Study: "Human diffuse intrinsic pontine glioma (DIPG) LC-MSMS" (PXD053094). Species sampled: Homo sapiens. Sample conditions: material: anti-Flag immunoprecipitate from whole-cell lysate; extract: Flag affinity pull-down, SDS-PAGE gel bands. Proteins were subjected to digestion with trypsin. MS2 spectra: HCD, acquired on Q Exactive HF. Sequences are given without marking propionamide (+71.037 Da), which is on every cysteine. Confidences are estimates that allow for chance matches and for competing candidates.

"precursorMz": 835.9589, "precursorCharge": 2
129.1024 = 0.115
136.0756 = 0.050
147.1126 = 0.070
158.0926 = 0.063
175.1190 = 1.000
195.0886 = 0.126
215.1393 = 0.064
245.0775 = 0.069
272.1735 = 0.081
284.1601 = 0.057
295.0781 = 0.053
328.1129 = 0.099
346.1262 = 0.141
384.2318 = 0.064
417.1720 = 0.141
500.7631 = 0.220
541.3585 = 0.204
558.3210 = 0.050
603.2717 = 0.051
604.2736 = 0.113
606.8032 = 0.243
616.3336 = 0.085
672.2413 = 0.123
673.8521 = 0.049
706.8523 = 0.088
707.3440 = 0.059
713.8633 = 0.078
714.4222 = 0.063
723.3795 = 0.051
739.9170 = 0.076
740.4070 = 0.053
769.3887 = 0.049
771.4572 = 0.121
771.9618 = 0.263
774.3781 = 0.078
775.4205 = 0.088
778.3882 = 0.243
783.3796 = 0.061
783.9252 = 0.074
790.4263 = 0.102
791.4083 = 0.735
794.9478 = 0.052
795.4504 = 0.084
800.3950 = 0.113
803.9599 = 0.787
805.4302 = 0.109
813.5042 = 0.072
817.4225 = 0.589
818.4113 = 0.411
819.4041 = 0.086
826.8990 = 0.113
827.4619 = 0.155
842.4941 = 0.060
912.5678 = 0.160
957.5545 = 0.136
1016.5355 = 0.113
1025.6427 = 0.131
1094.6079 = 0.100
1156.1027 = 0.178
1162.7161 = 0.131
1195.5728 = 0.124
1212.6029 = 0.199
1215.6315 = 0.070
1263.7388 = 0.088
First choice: M(+15.99)M(+15.99)LTHLVVRPGLGSK
Confidence: fairly confident
Modifications: oxidation on M1 and oxidation on M2; Chemical formula: C72H127N21O20S2; Error: +1.5 ppm; Matched intensity: 18%; Measured neutral mass: 1669.903 Da
What each peak is: 129.1024 = y1-H2O, 147.1126 = y1, 295.0781 = b2, 558.3210 = y6, 714.4222 = y7, 803.9599 = p-CH4SO²⁺, 813.5042 = y8, 912.5678 = y9, 1025.6427 = y10, 1162.7161 = y11, 1263.7388 = y12